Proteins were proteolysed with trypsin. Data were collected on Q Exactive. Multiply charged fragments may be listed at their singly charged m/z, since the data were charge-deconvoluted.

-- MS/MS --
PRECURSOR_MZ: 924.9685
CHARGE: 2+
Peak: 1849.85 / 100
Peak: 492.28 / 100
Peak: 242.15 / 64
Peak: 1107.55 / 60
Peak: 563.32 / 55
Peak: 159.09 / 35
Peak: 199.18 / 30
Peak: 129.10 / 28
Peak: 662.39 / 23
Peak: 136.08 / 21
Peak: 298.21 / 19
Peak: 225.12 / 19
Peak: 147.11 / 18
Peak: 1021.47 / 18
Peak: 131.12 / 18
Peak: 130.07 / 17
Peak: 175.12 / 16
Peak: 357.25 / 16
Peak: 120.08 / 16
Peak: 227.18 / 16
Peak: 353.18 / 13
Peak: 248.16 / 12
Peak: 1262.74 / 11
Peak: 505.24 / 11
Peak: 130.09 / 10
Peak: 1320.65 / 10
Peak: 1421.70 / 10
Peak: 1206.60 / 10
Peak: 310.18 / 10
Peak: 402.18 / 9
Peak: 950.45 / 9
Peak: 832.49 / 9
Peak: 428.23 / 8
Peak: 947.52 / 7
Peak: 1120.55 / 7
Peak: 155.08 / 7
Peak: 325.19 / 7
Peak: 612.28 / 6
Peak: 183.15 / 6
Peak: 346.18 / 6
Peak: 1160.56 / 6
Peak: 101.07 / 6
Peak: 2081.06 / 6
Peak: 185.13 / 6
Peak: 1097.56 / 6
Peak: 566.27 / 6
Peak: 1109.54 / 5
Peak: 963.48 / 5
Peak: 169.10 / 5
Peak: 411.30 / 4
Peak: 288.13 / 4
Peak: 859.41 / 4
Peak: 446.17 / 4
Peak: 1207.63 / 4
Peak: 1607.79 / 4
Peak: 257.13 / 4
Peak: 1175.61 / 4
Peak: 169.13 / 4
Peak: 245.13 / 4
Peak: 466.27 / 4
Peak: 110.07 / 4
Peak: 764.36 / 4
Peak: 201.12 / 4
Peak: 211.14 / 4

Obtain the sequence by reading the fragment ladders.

For precursor m/z 924.9685 and charge 2+: neutral mass 1847.922 Da.

From the C-terminus, the y series, with water plus one proton (19.018) as its origin:
y1 147.11: +128.09 = K
y2 248.16: +101.05 = T
y4 492.28: +244.12 = a gap that could be F + P, or L/I + M
y5 563.32: +71.04 = A
y6 662.39: +99.07 = V
y8 832.49: +170.10 = a gap that could be A + V, or G + L/I
y9 947.52: +115.03 = D
y10 1107.55: +160.03 = C(+57.02)
y11 1206.60: +99.05 = V
y12 1320.65: +114.05 = N
y13 1421.70: +101.05 = T
y14 1607.79: +186.09 = W
From the end of the y ladder to the whole peptide (MH+): 241.14 = a gap that could be L/I + Q

b series, read from the N-terminus, starting from a proton (1.007):
b2 242.15: +241.14 = a gap that could be L/I + Q
b3 428.23: +186.08 = W

Result: [gap 241.14]WTNVC[Carbamidomethyl]D[gap 170.10]VA[gap 244.12]TK, incomplete where a mass is shown.

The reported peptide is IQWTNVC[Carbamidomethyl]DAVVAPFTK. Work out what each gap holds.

241.14: IQ, 241.143 by calculation
170.10: AV, 170.106 by calculation
244.12: PF, 244.121 by calculation
Whole peptide: calculated 1847.924 Da, measured 1847.922.

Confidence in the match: very high, 99%
Fragment assignments: y4 (492.28); b2 (242.15); y10 (1107.55); y5 (563.32); W immonium (159.09); y1-H2O (129.10); y6 (662.39); b2-NH3 (225.12); y1 (147.11); F immonium (120.08); y2 (248.16); y1-NH3 (130.09); y12 (1320.65); y13 (1421.70); y11 (1206.60); internal WTN (402.18); y8 (832.49); b3 (428.23); y9 (947.52); internal PFT (346.18); Q immonium (101.07); internal AP (169.10); internal WT (288.13); y15-H2O^2 (859.41); internal VC[Carbamidomethyl]DA (446.17); y14 (1607.79); internal PF (245.13)